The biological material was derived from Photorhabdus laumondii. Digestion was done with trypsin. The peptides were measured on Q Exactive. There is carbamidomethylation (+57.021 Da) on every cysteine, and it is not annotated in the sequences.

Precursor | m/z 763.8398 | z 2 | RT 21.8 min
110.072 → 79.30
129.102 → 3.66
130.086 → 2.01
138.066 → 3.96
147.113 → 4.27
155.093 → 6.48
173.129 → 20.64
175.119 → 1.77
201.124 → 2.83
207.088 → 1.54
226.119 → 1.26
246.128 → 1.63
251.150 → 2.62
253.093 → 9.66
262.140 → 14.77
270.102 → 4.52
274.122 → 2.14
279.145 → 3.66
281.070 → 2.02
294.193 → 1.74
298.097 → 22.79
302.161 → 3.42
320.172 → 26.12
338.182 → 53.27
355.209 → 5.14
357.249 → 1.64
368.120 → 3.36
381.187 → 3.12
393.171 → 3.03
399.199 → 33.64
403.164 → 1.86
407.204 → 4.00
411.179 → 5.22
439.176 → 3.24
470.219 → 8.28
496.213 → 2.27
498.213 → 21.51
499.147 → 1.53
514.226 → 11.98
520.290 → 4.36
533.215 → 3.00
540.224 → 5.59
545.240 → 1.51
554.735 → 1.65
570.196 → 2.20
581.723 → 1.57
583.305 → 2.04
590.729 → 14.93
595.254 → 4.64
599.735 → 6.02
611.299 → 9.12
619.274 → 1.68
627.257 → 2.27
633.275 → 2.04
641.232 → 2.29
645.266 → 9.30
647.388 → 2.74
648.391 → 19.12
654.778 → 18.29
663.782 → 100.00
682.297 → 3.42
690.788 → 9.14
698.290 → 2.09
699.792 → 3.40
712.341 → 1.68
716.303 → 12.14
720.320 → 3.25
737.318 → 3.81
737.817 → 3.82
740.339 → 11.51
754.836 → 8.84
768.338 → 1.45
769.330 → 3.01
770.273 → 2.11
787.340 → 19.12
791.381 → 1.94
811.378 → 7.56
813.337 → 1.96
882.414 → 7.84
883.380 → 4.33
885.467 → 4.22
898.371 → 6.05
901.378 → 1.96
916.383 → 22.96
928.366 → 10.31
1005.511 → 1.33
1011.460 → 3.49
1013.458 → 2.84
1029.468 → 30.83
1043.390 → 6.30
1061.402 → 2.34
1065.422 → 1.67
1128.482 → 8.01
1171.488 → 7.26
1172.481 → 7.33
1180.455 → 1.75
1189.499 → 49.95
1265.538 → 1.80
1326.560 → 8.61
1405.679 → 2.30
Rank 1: SIHCLEAAMDHDK (99%)
PTMs: only the fixed ones
Chemical formula: C62H99N19O22S2
Monoisotopic mass: 1525.6653 Da
Precursor mass error: -0.2 ppm
Protein's organism: Photorhabdus laumondii
Measured neutral mass: 1525.665 Da
Residues whose order the peaks leave open: none
Fragment ions: 110.072 = imm H, 129.102 = y1-H2O, 130.086 = y1-NH3, 147.113 = y1, 173.129 = a2, 201.124 = b2, 246.128 = CL-CO internal, 251.150 = IH internal, 253.093 = DH internal, 262.140 = y2, 270.102 = HC-CO internal, 274.122 = CL internal, 298.097 = HC internal, 320.172 = b3-H2O, 338.182 = b3, 368.120 = DHD internal, 381.187 = y3-H2O, 399.199 = y3, 403.164 = CLE internal, 411.179 = IHC internal, 470.219 = a4, 496.213 = y4-H2O, 498.213 = b4, 514.226 = y4, 540.224 = HCLE internal, 583.305 = a5, 595.254 = y10^2, 611.299 = b5, 627.257 = y5-H2O, 633.275 = b11^2, 645.266 = y5, 654.778 = y11-H2O^2, 663.782 = y11^2, 690.788 = b12^2, 698.290 = y6-H2O, 712.341 = a6, 716.303 = y6, 720.320 = y12^2, 740.339 = b6, 754.836 = prec-H2O^2, 769.330 = y7-H2O, 787.340 = y7, 811.378 = b7, 882.414 = b8, 898.371 = y8-H2O, 916.383 = y8, 1011.460 = y9-H2O, 1013.458 = b9, 1029.468 = y9, 1128.482 = b10, 1171.488 = y10-H2O, 1172.481 = y10-NH3, 1189.499 = y10, 1265.538 = b11, 1326.560 = y11